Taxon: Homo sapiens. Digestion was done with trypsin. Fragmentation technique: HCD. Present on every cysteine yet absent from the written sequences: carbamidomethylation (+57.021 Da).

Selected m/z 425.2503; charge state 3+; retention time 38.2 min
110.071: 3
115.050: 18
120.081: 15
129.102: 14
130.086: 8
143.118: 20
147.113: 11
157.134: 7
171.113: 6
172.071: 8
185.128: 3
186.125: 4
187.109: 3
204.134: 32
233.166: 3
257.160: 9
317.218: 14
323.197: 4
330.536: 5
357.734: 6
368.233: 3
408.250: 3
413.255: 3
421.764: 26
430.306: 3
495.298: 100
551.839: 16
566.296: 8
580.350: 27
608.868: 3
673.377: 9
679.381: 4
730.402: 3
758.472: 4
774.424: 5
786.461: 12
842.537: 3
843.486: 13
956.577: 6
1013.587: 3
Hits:
* GGGLFQRGALLGK (confidence 0.99)
Mods: none
Formula: C57H96N18O15
Precursor error: -0.9 ppm
Share of listed intensity explained: 77%
Backbone bonds with an ion: 9 of 12
Source protein: Junctophilin-2 (JPH2, Q9BR39)
Residues: 217-229
Observed mass: 1272.729 Da
Order taken from the database: R7-A9
Annotation:
110.071: 3 unknown
115.050: 18 b2
120.081: 15 F immonium
129.102: 14 y1-H2O
130.086: 8 y1-NH3
143.118: 20 GL-CO internal
147.113: 11 y1
157.134: 7 AL-CO internal
171.113: 6 GL internal
172.071: 8 b3
185.128: 3 AL internal
186.125: 4 y2-H2O
187.109: 3 y2-NH3
204.134: 32 y2
233.166: 3 unknown
257.160: 9 unknown
317.218: 14 y3
323.197: 4 unknown
330.536: 5 unknown
357.734: 6 y7^2
368.233: 3 unknown
408.250: 3 unknown
413.255: 3 y8-NH3^2
421.764: 26 y8^2
430.306: 3 y4
495.298: 100 y9^2
551.839: 16 y10^2
566.296: 8 unknown
580.350: 27 y11^2
608.868: 3 unknown
673.377: 9 unknown
679.381: 4 unknown
730.402: 3 unknown
758.472: 4 unknown
774.424: 5 unknown
786.461: 12 unknown
842.537: 3 unknown
843.486: 13 unknown
956.577: 6 unknown
1013.587: 3 unknown